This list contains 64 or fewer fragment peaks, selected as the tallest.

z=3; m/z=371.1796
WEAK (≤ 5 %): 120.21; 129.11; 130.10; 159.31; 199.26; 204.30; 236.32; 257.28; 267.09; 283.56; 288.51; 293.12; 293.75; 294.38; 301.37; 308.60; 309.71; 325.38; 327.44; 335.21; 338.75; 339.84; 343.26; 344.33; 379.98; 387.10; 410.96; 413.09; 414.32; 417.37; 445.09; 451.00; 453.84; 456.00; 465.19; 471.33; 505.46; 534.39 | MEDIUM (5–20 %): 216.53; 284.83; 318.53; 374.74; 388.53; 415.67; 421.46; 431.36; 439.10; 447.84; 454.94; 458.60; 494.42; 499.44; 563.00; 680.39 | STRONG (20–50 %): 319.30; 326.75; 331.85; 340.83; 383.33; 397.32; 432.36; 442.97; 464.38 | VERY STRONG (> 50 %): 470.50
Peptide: IM[+15.9949]GASGFLDGK (prob. 0.80)
What each peak is: {"Imm-F": 120.21, "y2": 204.30, "y6++ or b3": 318.53, "y3": 319.30, "b7-H2O++": 331.85, "b7++": 340.83, "b8-H2O++": 388.53, "b8++": 397.32, "y4": 432.36, "b7": 680.39}

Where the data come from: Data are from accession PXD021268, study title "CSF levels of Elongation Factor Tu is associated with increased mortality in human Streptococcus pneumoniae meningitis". organism=Homo sapiens. Sample conditions: material: cerebrospinal fluid; clinical group: pneumococcal meningitis; time: hospital admission, before antibiotics. Proteins were subjected to digestion with trypsin. Spectra from LTQ Orbitrap, fragmentation method CID. Fragments were measured at unit resolution, so match them within 0.5 m/z.